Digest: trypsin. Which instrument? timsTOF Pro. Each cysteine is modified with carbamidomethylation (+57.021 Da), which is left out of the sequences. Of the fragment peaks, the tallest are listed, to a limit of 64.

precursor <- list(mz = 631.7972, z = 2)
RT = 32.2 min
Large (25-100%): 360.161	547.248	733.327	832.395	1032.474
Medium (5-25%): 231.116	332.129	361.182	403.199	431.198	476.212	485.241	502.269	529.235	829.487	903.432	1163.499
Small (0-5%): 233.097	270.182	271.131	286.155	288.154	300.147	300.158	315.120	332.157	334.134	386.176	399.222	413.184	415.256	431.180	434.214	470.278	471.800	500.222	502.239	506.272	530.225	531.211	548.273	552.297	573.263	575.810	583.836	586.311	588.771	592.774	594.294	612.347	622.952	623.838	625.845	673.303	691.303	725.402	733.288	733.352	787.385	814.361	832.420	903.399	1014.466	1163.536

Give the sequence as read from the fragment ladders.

The neutral mass of the precursor (m/z 631.7972, 2+) is 1261.580 Da.

Start at 19.018 (water plus a proton) and follow the y series from the C-terminus:
y ion 361.182: +342.164 = possibly R + W
y ion 476.212: +115.030 = D
y ion 547.248: +71.036 = A
y ion 733.327: +186.079 = W
y ion 832.395: +99.068 = V
y ion 903.432: +71.037 = A
y ion 1032.474: +129.042 = E
y ion 1163.499: +131.025 = M
Difference between MH+ and the last y ion: 99.09 = V

Here is the b series, read from the N-terminus and starting from a proton (1.007):
b2 231.116: +230.109 = possibly E + T, or M + V
b3 360.161: +129.045 = E
b4 431.198: +71.037 = A
b ion 787.385: +356.187 = a stretch that the mass alone does not identify

Result: VMEAVWAD<gap 342.164>, incomplete where a mass is shown.

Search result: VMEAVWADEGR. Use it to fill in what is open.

EGR weighs 342.165, for the gap of 342.164.
Peptide mass: 1261.576 Da (calculated).

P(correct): 0.99
Explained peaks: 231.116 (b2), 286.155 (VW internal), 300.158 (EAV internal), 332.129 (MEA internal), 332.157 (a3), 360.161 (b3), 361.182 (y3), 403.199 (a4), 413.184 (b4-H2O), 431.198 (b4), 476.212 (y4), 529.235 (y5-H2O), 530.225 (y5-NH3), 547.248 (y5), 573.263 (y10-H2O²⁺), 733.327 (y6), 787.385 (b7), 832.395 (y7), 903.432 (y8), 1014.466 (y9-H2O), 1032.474 (y9), 1163.499 (y10)